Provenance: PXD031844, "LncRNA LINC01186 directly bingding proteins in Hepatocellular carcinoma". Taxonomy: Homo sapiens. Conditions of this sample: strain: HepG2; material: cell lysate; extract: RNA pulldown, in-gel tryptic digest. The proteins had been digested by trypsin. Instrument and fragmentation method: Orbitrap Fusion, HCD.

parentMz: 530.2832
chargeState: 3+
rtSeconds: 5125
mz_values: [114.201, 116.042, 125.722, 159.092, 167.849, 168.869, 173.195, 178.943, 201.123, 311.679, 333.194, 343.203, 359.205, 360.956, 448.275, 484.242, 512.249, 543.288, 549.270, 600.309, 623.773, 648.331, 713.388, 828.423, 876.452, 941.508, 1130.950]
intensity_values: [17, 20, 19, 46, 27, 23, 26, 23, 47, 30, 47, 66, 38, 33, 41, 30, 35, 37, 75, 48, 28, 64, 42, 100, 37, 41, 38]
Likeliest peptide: GTRLDGLDLVDTWK (confidence 99%)
Mods: none
Elemental formula: C70H113N19O23
Calculated monoisotopic mass: 1587.8257 Da
Explained intensity: 50%
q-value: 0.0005
Protein: Alkaline phosphatase, tissue-nonspecific isozyme (ALPL, P05186)
Residues: 244-257
Neutral mass: 1587.828 Da
Matched peaks:
m/z 333.19: y2
m/z 549.27: y4
m/z 648.33: y5
m/z 876.45: y7
m/z 543.29: b5
m/z 600.31: b6
m/z 713.39: b7
m/z 828.42: b8
m/z 941.51: b9
m/z 159.09: imm(W)